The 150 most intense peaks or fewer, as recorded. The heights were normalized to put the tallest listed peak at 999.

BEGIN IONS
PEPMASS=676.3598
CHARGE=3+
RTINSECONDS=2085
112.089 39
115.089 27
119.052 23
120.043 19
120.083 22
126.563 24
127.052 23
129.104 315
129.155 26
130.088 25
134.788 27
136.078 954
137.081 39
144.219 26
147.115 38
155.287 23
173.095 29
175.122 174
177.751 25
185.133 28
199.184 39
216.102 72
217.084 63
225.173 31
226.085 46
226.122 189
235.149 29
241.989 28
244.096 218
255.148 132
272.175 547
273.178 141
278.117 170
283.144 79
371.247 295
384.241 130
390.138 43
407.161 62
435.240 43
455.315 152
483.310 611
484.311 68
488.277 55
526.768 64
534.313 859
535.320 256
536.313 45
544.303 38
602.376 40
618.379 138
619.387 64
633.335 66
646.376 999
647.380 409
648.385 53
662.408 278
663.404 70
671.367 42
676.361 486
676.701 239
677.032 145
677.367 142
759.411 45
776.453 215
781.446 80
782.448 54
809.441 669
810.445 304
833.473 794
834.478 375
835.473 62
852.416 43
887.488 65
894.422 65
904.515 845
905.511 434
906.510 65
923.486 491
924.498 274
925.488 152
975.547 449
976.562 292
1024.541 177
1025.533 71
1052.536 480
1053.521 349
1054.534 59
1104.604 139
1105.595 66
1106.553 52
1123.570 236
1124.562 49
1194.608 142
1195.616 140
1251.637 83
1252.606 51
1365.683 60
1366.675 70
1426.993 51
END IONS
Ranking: {"RINVYYNEAAGNKYVPR": "99%"}
PTMs: none; Calculated mass: 2026.0385 Da; Matched intensity: 83%; Bonds covered: 14 of 16; Protein: Tubulin beta-2A chain (TUBB2A, Q13885); Residues: 46-62; Protein's organism: Homo sapiens; Order not shown by the fragments: R1-N3
Peak assignments: 112.089 [imm(R-NH3)], 136.078 [imm(Y)], 137.081 [imm(Y) M+1], 175.122 [y1], 216.102 [internal-NE-CO], 226.085 [internal-NE-H2O], 244.096 [internal-NE], 255.148 [y2-NH3], 272.175 [y2], 273.178 [y2 M+1], 278.117 [internal-YN], 371.247 [y3], 384.241 [b3], 407.161 [internal-YNE], 455.315 [a4], 483.310 [b4], 484.311 [b4 M+1], 488.277 [y9^2], 526.768 [b8^2], 534.313 [y4], 535.320 [y4 M+1], 618.379 [a5], 619.387 [a5 M+1], 646.376 [b5], 647.380 [b5 M+1], 648.385 [b5 M+2], 662.408 [y5], 676.361 [precursor^3], 676.701 [precursor^3 M+1], 677.032 [precursor^3 M+2], 677.367 [precursor^3 M+3], 776.453 [y6], 781.446 [a6], 782.448 [a6 M+1], 809.441 [b6], 810.445 [b6 M+1], 833.473 [y7], 834.478 [y7 M+1], 887.488 [y8-NH3], 904.515 [y8], 905.511 [y8 M+1], 906.510 [y8 M+2], 923.486 [b7], 924.498 [b7 M+1], 975.547 [y9], 1024.541 [a8], 1052.536 [b8], 1104.604 [y10], 1123.570 [b9], 1194.608 [b10], 1195.616 [b10 M+1], 1251.637 [b11], 1365.683 [b12], 1366.675 [b12 M+1]

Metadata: Taxon: Homo sapiens. Fragmentation used: HCD.